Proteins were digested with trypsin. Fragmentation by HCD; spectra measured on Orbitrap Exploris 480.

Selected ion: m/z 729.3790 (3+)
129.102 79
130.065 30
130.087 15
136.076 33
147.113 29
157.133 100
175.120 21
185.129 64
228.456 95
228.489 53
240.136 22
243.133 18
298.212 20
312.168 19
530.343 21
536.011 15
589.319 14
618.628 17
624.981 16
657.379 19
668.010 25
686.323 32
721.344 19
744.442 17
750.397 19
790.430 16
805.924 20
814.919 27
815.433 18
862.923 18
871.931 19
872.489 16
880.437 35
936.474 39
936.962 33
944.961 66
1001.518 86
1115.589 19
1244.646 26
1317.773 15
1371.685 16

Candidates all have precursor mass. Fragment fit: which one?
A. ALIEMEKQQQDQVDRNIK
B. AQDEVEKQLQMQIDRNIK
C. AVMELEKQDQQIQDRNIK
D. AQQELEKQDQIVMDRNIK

Best fit: A
b and y ions matched: 14 for A, 2 for B, 2 for C and 2 for D.

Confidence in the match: high
Peak labels: 129.102 = y1-H2O; 130.087 = y1-NH3; 147.113 = y1; 157.133 = a2; 185.129 = b2; 243.133 = internal IE; 298.212 = b3; 530.343 = y4; 668.010 = y16+++; 744.442 = y6; 750.397 = y12++; 805.924 = y13-H2O++; 814.919 = y13++; 815.433 = b7; 871.931 = y14-NH3++; 872.489 = y7; 880.437 = y14++; 944.961 = y15++; 1001.518 = y16++; 1115.589 = y9; 1371.685 = y11